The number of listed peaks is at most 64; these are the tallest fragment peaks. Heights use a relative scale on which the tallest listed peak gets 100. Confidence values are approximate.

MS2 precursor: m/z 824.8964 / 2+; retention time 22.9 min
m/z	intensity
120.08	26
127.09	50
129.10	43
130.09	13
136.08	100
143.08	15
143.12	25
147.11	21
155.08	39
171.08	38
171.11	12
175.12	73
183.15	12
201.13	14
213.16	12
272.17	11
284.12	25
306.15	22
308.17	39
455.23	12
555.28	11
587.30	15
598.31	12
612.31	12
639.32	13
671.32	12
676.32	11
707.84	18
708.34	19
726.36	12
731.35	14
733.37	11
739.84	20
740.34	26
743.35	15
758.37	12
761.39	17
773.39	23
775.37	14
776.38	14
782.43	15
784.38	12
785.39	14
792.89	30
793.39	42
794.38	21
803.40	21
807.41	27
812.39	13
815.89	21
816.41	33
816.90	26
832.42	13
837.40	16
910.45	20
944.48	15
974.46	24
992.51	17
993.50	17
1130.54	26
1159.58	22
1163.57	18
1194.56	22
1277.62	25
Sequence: VAHFGYHWSLM[+15.9949]ER, very high
Mods: oxidation on M11; Formula: C76H105N21O19S; Calculated mass: 1647.7616 Da; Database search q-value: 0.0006; Source protein: NADH dehydrogenase [ubiquinone] 1 alpha subcomplex subunit 1 (NDUFA1, O15239); Position in protein: 38-50; Protein's organism: Homo sapiens; Measured neutral mass: 1647.778 Da; Order not shown by the fragments: G5-Y6, W8-E12
Assigned peaks: Imm-F = 120.08 | Imm-Y = 136.08 | a2 = 143.12 | b2 = 171.11 | y1 = 175.12 | b3 = 308.17 | y10^2+ = 671.32 | y11-CH4SO^2+ = 707.84 | y11-CH4SO^2+ 13C = 708.34 | y11^2+ = 739.84 | y11^2+ 13C = 740.34 | y12^2+ = 775.37 | b7-H2O = 794.38 | b7 = 812.39 | precursor-H2O^2+ = 815.89 | y6 = 837.40 | y7 = 974.46 | y9 = 1194.56 | y10-CH4SO = 1277.62

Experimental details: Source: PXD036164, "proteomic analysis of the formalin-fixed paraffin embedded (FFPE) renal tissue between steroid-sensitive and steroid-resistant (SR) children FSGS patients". The sample under study is from Homo sapiens. Recorded for this sample: material: kidney biopsy, formalin-fixed paraffin-embedded; clinical group: focal segmental glomerulosclerosis (children). Protease for the digest: trypsin. Data were collected with HCD fragmentation on Q Exactive HF.